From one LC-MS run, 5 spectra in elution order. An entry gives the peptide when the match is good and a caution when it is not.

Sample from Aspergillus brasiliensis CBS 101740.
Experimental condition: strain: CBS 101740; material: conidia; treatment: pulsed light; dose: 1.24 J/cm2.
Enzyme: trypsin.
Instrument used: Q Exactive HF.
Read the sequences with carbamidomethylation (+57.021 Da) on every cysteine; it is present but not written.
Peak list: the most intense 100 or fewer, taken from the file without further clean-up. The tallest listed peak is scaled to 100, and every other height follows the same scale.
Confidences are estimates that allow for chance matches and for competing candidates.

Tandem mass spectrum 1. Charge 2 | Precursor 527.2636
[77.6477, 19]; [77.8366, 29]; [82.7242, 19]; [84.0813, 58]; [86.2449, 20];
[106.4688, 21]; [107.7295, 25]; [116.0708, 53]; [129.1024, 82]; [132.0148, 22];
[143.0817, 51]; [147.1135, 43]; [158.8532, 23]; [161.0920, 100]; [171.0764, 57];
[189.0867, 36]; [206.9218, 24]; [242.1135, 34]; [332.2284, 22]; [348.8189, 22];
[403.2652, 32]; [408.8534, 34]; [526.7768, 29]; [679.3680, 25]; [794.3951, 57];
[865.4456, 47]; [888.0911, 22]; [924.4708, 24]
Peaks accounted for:
147.1135 → y1
332.2284 → y3
403.2652 → y4
679.3680 → y6
794.3951 → y7
865.4456 → y8
189.0867 → b2
129.1024 → y1-H2O
171.0764 → b2-H2O
242.1135 → b3-H2O
161.0920 → a2
84.0813 → Imm-K-NH3
Top candidate: STADFEAGKK [secure]

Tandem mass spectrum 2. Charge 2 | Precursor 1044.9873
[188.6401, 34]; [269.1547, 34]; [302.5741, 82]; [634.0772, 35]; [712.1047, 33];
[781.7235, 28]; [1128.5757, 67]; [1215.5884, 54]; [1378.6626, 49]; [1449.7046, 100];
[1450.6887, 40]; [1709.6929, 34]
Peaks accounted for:
1128.5757 → y11
1215.5884 → y12
1378.6626 → y13
1449.7046 → y14
Top candidate: EYM[Oxidation]SIAYSPTQNQGAASVR [uncertain]

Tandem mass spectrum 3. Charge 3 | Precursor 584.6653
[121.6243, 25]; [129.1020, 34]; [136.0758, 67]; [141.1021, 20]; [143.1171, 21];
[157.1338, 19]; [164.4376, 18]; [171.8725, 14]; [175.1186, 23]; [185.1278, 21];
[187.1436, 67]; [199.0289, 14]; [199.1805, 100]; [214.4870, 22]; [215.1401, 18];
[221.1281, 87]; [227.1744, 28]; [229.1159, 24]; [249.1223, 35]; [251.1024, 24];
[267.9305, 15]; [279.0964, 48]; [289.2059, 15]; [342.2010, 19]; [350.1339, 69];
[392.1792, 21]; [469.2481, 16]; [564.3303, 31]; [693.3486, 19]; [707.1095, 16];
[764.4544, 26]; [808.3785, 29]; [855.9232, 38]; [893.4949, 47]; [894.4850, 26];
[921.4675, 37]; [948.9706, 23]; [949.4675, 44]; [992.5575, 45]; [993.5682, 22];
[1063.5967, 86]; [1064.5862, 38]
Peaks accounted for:
564.3303 → y5
764.4544 → y7
893.4949 → y8
992.5575 → y9
1063.5967 → y10
227.1744 → b2
342.2010 → b3
129.1020 → y1-H2O
199.1805 → a2
350.1339 → internal DYA
392.1792 → internal LDY
136.0758 → Imm-Y
993.5682 → y9 13C
Top candidate: LLDYAIAVETVTTSKK [probable]

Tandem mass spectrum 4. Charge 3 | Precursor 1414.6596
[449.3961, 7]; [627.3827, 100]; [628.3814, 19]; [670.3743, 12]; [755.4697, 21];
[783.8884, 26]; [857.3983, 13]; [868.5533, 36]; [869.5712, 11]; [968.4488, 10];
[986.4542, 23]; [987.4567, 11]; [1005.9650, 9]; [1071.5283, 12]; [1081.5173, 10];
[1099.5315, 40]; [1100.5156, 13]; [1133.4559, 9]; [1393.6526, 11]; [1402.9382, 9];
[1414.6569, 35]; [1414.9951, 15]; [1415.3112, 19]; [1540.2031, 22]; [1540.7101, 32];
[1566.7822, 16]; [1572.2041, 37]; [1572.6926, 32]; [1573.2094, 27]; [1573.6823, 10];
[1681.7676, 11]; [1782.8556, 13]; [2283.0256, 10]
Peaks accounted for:
627.3827 → y5
755.4697 → y6
868.5533 → y7
1566.7822 → y13
783.8884 → y13++
1782.8556 → y15
1572.2041 → y27++
857.3983 → b8
986.4542 → b9
1099.5315 → b10
968.4488 → b9-H2O
1081.5173 → b10-H2O
1071.5283 → a10
1414.6569 → precursor+++
628.3814 → y5 13C
987.4567 → b9 13C
1414.9951 → precursor+++ 13C
1572.6926 → y27++ 13C
Top candidate: [Acetyl]-ASNDKGLEEIPEGQIESNYDEVTDSFDSM[Oxidation]DLKPELLR [uncertain]

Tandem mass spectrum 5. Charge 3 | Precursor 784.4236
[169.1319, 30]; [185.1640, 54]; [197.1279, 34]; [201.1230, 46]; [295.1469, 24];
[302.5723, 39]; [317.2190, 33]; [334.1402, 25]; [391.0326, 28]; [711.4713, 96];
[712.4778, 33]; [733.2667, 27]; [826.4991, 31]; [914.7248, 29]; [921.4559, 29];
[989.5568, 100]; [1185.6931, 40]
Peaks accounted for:
317.2190 → y3
711.4713 → y7
826.4991 → y8
989.5568 → y9
1185.6931 → y11
185.1640 → a2
169.1319 → internal PV-CO
197.1279 → internal PV
201.1230 → internal TV
334.1402 → internal AFD
712.4778 → y7 13C
Top candidate: IVDSAFTVAFDPVYDPLLAAVK [uncertain]